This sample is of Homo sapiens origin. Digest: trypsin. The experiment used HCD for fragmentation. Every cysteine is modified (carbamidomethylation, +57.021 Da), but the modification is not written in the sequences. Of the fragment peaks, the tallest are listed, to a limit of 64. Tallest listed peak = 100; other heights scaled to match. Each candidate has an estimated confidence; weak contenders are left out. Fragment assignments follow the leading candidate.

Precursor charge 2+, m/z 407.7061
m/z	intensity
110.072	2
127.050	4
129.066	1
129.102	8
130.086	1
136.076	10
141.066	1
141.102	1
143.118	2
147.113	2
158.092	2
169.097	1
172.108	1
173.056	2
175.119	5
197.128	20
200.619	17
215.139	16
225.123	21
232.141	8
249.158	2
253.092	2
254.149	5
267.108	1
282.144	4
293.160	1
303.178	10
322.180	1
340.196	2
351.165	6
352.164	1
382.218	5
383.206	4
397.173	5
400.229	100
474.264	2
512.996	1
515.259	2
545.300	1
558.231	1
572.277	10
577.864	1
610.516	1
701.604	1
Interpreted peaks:
ion	m/z
y4	400.229
b2-H2O	225.123
y4(2+)	200.619
a2	215.139
y6	572.277
y3	303.178
y2	232.141
y4-H2O	382.218
y1	175.119
b4-H2O	397.173
y4-NH3	383.206
b3-H2O	282.144
y1-NH3	158.092
y5	515.259
internal-GD	173.056
internal-AG	129.066
internal-PA	169.097
internal-PA-CO	141.102
Ranking:
* ELGDPAGR | secure, 99%
PTMs: none
Mass error: -0.5 ppm
Bond coverage: 6 of 7
From protein: Lck-interacting transmembrane adapter 1 (LIME1, Q9H400)
Taxon: Homo sapiens
Order not fixed by the main ion series: E1-L2